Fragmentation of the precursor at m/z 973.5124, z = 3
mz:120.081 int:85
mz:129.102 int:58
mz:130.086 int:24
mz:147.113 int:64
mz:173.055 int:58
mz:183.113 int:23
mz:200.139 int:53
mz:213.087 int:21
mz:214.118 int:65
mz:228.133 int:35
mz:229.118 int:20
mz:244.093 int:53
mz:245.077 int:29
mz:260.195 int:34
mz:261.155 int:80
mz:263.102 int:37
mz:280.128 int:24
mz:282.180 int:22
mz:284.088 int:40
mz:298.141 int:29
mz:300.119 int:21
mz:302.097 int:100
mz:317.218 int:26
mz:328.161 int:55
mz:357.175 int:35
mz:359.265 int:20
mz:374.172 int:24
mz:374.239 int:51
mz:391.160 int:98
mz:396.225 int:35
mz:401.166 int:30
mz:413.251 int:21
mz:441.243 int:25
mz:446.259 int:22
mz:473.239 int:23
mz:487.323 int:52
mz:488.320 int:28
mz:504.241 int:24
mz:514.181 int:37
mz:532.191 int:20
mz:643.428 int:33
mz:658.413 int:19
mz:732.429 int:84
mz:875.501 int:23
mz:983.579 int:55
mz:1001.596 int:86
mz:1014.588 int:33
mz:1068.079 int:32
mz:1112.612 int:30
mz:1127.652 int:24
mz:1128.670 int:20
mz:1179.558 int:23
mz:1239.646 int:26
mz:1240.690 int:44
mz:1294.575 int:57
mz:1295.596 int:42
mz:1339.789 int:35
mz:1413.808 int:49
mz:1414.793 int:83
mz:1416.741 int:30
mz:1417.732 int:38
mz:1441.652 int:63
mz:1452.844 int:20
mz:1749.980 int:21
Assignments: 129.102 = y1-18 | 130.086 = y1-17 | 147.113 = y1 | 214.118 = b3 | 260.195 = y2 | 280.128 = int PEA-18 | 298.141 = int PEA | 317.218 = y3 | 328.161 = b4 | 357.175 = int NIE | 413.251 = a5 | 441.243 = b5 | 446.259 = y4 | 658.413 = y6 | 875.501 = y16(2+) | 983.579 = y9 | 1068.079 = y20(2+) | 1112.612 = y10 | 1239.646 = y23(2+) | 1240.690 = y11 | 1339.789 = y12 | 1452.844 = y13 | 1749.980 = y16
Candidates, best first:
- GGVNIEDVAAENPEAIVKEPIDIVEGIK - high
Chemical formula: C128H212N32O45 | Error: -4.5 ppm | Explained intensity: 31% | Cleavages seen: 15 of 27 | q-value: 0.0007 | Protein: Succinate--CoA ligase [ADP-forming] subunit beta, mitochondrial (Sucla2, Q9Z2I9) | Position in protein: 188-215 | Taxon: Mus musculus | Observed mass: 2917.515 Da | Residues the ladder does not order: G1-V3, E6-V8, A9-N12, P13-A15, P20-D22, I23-V24

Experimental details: The material is from Mus musculus. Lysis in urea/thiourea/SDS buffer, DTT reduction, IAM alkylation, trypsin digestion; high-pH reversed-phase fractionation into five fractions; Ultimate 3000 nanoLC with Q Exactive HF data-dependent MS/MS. Sample conditions: material: male germ cells; time: round spermatids; fraction: fraction 1. Enzymatic digestion was performed using trypsin. Acquisition: HCD on Q Exactive HF.